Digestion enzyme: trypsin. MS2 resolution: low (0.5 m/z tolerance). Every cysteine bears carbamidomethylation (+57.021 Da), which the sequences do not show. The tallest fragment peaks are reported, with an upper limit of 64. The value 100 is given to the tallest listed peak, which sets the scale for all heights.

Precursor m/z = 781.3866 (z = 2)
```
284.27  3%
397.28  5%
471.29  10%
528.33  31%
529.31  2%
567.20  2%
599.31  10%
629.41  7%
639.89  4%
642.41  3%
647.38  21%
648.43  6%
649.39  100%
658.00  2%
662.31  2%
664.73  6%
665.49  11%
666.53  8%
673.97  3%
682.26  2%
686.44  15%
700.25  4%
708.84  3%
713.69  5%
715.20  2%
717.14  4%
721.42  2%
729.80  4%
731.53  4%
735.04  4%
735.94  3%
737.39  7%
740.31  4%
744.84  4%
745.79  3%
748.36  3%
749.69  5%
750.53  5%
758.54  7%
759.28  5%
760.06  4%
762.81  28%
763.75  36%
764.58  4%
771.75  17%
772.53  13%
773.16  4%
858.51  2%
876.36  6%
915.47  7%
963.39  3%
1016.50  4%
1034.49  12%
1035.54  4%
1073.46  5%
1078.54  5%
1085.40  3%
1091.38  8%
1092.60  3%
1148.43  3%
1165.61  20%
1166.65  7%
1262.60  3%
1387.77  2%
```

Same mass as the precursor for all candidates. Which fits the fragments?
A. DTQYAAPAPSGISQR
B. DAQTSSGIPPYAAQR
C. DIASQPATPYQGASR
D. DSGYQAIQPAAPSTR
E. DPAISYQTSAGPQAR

(E)

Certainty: confident
Labelled peaks: 471.29: y4+, 528.33: y5+, 599.31: y6+, 686.44: y7+, 915.47: y9+, 1078.54: y10+, 1165.61: y11+, 639.89: y12++, 284.27: b3+, 397.28: b4+, 647.38: b6+, 876.36: b8+, 963.39: b9+, 1034.49: b10+, 1091.38: b11+, 1387.77: b14+, 629.41: b6-H2O+, 858.51: b8-H2O+, 1016.50: b10-H2O+, 1073.46: b11-H2O+, 529.31: y5+ iso1, 648.43: b6+ iso1, 1035.54: b10+ iso1, 1166.65: y11+ iso1